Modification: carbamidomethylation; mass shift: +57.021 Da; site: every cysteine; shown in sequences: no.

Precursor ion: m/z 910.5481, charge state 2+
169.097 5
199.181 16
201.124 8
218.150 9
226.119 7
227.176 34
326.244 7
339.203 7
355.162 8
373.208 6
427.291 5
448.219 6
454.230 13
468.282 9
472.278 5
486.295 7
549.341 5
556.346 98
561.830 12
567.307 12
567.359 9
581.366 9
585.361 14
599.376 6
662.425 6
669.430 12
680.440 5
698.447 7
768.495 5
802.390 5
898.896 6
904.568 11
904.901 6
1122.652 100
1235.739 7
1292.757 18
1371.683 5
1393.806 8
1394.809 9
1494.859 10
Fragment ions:
y2 +AK 218.15
y5 +PQI 556.35
y6 +I 669.43
y7 +V 768.50
y10 +PEQ 1122.65
y10²⁺ 561.83
y11 +L 1235.74
y12 +G 1292.76
y13 +T 1393.81
y14 +T 1494.86
b2 +LL 227.18
b3 +V 326.24
b4 +T 427.29
b6 +TG 585.36
b7 +L 698.45
y2-NH3 201.12
b7-H2O 680.44
a2 199.18
int(PQ) 226.12
int(IPQ) 339.20
int(PEQ) 355.16
int(TTGL) 373.21
int(PEQV) 454.23
y13+i 1394.81
First choice: LLVTTGLPEQVIPQIAK [99%]
Modifications: none | Molecular formula: C84H146N20O24 | Monoisotopic mass: 1819.0819 Da | Explained intensity: 79% | Bonds covered: 10 of 16 | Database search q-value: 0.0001 | Protein match: Cryptochrome DASH (cry, P77967)

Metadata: The sample material stems from Synechocystis sp. PCC 6803 substr. GT-I. Recorded for this sample: strain: PCC 6803 substrain GT-I; material: cells; medium: BG-11; setting: turbidostat photobioreactor, artificial day-night light regime, 7% CO2. Protease for the digest: trypsin. Mass spectrometer: Q Exactive HF. Fragmentation method: HCD.